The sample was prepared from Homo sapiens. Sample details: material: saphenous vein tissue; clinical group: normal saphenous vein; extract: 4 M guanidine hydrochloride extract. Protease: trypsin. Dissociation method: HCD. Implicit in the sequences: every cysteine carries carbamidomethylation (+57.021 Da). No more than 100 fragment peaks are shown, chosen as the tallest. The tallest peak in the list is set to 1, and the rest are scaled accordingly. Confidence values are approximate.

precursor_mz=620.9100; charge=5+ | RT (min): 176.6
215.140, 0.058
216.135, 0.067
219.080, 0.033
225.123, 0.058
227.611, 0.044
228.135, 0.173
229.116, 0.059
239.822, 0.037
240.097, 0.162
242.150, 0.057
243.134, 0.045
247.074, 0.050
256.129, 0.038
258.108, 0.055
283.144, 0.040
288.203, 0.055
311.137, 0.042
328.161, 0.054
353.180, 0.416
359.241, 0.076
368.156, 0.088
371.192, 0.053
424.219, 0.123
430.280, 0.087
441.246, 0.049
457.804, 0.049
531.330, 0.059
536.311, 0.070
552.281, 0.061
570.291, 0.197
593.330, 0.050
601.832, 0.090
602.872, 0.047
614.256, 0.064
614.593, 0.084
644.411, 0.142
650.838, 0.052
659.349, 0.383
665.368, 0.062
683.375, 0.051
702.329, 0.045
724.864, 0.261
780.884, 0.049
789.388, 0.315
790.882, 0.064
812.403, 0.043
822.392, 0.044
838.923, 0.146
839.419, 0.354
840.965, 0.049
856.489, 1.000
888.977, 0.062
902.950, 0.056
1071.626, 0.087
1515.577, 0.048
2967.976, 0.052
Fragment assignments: 288.203 = y2+, 359.241 = y3+, 430.280 = y4+, 531.330 = y5+, 644.411 = y6+, 856.489 = y8+, 1071.626 = y10+, 536.311 = y10++, 601.832 = y11++, 659.349 = y12++, 724.864 = y13++, 789.388 = y14++, 838.923 = y15++, 902.950 = y16++, 243.134 = b2+, 371.192 = b3+, 570.291 = b5+, 683.375 = b6+, 650.838 = y12-NH3++, 780.884 = y14-NH3++, 225.123 = b2-H2O+, 353.180 = b3-H2O+, 424.219 = b4-H2O+, 552.281 = b5-H2O+, 665.368 = b6-H2O+, 215.140 = a2+, 216.135 = int(SK), 219.080 = int(MS), 228.135 = int(QV), 240.097 = int(EQ-H2O), 242.150 = int(LQ), 247.074 = int(MD), 258.108 = int(EQ), 328.161 = int(QAQ), 441.246 = int(LQAQ)
Sequences that fit: {"ELQAQLQ(deam)EQQVQVEMDMSKPDLTAALR": 0.40, "ELQAQLQEQ(deam)QVQVEMDMSKPDLTAALR": 0.25, "ELQAQLQEQQ(deam)VQVEMDMSKPDLTAALR": 0.25, "ELQAQLQEQQVQVEMDMSKPDLTAALR selected as M+1": 0.05}
Source protein: Desmin (DES, P17661)
Position in protein: 249-275